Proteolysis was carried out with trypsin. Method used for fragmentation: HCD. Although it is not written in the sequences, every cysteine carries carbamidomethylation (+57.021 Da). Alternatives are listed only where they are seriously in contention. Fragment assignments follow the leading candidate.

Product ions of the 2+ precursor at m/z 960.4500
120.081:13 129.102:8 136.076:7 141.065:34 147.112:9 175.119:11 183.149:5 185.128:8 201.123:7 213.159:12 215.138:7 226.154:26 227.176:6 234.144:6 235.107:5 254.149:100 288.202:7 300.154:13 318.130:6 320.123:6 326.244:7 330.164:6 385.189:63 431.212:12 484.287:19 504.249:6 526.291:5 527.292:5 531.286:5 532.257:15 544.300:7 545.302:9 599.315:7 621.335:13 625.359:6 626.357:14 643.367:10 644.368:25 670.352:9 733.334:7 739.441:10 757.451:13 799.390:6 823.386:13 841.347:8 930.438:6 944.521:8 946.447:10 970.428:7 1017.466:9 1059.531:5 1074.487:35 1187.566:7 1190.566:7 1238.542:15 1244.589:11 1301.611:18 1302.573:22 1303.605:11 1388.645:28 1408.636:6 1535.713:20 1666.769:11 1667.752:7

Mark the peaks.
  120.081 imm(F)
  129.102 y1-H2O
  141.065 b1
  147.112 y1
  201.123 int IS
  226.154 a2
  234.144 y2
  235.107 int FS
  254.149 b2
  385.189 b3
  484.287 y4
  532.257 b4
  599.315 y5
  670.352 y6
  733.334 b7
  799.390 y7
  930.438 y8
  1017.466 y9
  1074.487 y10
  1187.566 y11
  1244.589 y12
  1301.611 y13
  1388.645 y14
  1535.713 y15

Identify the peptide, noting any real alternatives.
* [+43.0058]-PIMFSGGIGSMEADHISK, probability 0.99

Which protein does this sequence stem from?
Phosphoribosylformylglycinamidine synthase (PFAS, O15067), residues 423 to 440.

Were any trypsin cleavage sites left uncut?
No missed sites.

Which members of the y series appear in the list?
y1, y2, y4, y5, y6, y7, y8, y9, y10, y11, y12, y13, y14 and y15.